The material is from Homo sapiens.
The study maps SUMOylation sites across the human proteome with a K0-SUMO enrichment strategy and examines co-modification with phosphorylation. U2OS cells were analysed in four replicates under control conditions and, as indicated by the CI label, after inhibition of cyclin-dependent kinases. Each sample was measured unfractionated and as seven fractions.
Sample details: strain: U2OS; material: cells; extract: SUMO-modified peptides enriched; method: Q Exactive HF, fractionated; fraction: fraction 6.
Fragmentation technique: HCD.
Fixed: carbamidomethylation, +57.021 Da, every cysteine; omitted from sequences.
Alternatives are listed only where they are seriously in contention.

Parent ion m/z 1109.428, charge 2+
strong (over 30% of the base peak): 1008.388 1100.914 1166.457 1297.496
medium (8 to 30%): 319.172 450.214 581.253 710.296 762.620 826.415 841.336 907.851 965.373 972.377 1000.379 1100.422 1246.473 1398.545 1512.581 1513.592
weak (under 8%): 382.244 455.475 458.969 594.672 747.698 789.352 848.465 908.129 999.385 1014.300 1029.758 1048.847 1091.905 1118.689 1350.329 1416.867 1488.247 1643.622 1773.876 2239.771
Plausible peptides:
* AMSNGNMNTMGHMMEMMGSR (prob. 0.99)
Modifications: none | Molecular formula: C83H140N28O29S7 | Matched intensity: 72% | Backbone bonds with an ion: 13 of 19 | Residues the ladder does not order: A1-M2, S3-N4, G5-N6, G11-H12, G18-R20
What each peak is:
- y3, 319.17
- y4, 450.21
- y5, 581.25
- y6, 710.30
- y7, 841.34
- y16^2, 907.85
- y8, 972.38
- y18-H2O^2, 999.39
- y18^2, 1008.39
- parent-H2O^2, 1100.42
- parent-NH3^2, 1100.91
- y10, 1166.46
- b12, 1246.47
- y11, 1297.50
- y12, 1398.55
- y13, 1512.58
- y13 isotope, 1513.59
- y14, 1643.62